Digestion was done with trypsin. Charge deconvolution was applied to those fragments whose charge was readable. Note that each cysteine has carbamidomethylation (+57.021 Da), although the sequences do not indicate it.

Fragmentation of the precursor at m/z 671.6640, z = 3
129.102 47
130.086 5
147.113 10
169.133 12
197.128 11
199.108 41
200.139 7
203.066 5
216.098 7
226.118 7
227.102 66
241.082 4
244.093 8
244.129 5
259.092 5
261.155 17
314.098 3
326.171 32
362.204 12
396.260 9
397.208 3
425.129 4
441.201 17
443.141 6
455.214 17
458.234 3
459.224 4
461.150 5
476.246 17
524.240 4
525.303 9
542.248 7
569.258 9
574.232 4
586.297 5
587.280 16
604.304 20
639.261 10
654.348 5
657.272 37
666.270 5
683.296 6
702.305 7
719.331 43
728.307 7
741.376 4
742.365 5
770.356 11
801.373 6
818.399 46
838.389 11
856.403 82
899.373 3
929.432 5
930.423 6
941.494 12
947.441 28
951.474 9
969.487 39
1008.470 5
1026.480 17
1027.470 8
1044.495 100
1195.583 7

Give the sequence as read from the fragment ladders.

The precursor appears at m/z 671.6640 with charge 3+; its neutral mass is 2011.970 Da.

y ions read from the C-terminal end; the starting point is water plus a proton (19.018):
y1 147.113: +128.095 = K
y2 261.155: +114.042 = N
y3 362.204: +101.049 = T
y4 476.246: +114.042 = N
y5 604.304: +128.058 = Q
y6 719.331: +115.027 = D
y7 818.399: +99.068 = V
y8 947.441: +129.042 = E
y9 1044.495: +97.054 = P
Step from the last y ion to MH+: 968.48 = a gap (residues unknown)

b series from the N-terminal end, starting value H+ (1.007):
b2 200.139: +199.132 = a gap that fits A + K (order open)
b4 396.260: +196.121 = a gap that fits P + V (order open)
b5 525.303: +129.043 = E
b6 654.348: +129.045 = E
b7 741.376: +87.028 = S
b8 856.403: +115.027 = D
b9 969.487: +113.084 = L/I
b11 1195.583: +226.096 = a gap that fits E + P (order open)

What the steps support is <199.132><196.121>EESDLPEVDQNTNK; they leave the rest open. Read L as L or I.

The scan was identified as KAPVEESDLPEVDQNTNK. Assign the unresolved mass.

The gap of 199.132 is KA, calculated 199.132.
The gap of 196.121 is PV, calculated 196.121.
The whole peptide comes to 2011.970 Da, against 2011.970 measured.

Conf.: secure
Assigned peaks:
129.102: y1-18
130.086: y1-17
147.113: y1
169.133: PV-28 internal
197.128: PV internal
199.108: PE-28 internal
200.139: b2
203.066: SD internal
216.098: NT internal
227.102: PE internal
241.082: EE-18 internal
244.093: DQ internal
244.129: y2-17
259.092: EE internal
261.155: y2
326.171: PVE internal
362.204: y3
396.260: b4
397.208: APVE internal
441.201: PEVD internal
455.214: PVEE internal
458.234: y4-18
459.224: y4-17
461.150: EESD internal
476.246: y4
525.303: b5
542.248: PVEES internal
569.258: PEVDQ internal
586.297: y5-18
587.280: y5-17
604.304: y5
654.348: b6
657.272: PVEESD internal
683.296: PEVDQN internal
702.305: y6-17
719.331: y6
741.376: b7
801.373: y7-17
818.399: y7
838.389: b8-18
856.403: b8
929.432: y8-18
930.423: y8-17
941.494: a9
947.441: y8
951.474: b9-18
969.487: b9
1026.480: y9-18
1027.470: y9-17
1044.495: y9
1195.583: b11